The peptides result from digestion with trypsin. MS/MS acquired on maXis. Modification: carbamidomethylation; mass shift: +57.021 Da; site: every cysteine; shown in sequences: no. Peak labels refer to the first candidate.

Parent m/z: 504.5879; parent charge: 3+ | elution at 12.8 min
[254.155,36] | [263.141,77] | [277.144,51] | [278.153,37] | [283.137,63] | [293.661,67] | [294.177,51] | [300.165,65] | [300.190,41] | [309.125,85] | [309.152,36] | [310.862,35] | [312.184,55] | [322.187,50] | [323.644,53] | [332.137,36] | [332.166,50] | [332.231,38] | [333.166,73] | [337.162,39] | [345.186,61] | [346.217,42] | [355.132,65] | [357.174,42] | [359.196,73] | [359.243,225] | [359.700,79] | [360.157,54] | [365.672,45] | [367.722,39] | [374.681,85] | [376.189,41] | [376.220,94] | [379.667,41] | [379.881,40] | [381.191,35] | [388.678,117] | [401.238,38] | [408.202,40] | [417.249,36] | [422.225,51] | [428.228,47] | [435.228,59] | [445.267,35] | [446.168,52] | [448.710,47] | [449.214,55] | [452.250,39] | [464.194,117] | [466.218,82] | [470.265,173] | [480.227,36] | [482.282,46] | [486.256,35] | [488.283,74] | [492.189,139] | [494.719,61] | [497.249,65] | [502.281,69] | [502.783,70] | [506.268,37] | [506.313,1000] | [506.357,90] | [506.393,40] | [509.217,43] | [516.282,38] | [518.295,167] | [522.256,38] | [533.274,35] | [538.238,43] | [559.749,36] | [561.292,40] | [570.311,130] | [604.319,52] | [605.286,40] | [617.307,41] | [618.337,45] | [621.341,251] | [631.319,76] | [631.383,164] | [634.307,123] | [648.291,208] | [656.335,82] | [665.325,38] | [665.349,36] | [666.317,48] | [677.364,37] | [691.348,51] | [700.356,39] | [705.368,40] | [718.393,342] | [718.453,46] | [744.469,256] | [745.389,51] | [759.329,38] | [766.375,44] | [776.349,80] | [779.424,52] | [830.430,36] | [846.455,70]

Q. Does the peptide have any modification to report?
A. No, nothing to report.

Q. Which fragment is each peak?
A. 506.313 is y4, 718.393 is y6, 621.341 is y5, 359.243 is y3, 648.291 is b6-H2O, 492.189 is b5-H2O, 570.311 is y9^2, 388.678 is b7-H2O^2, 466.218 is internal GDHR, 656.335 is y11^2, 776.349 is b7-H2O, 359.700 is y6^2, 846.455 is y7, 497.249 is internal RQPD, 494.719 is b9-H2O^2, 360.157 is internal PDF, 604.319 is y5-NH3, 376.189 is internal DFL

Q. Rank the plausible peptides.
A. EAGDHRQPDFLAR (99%)

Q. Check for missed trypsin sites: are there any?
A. 1, after R6.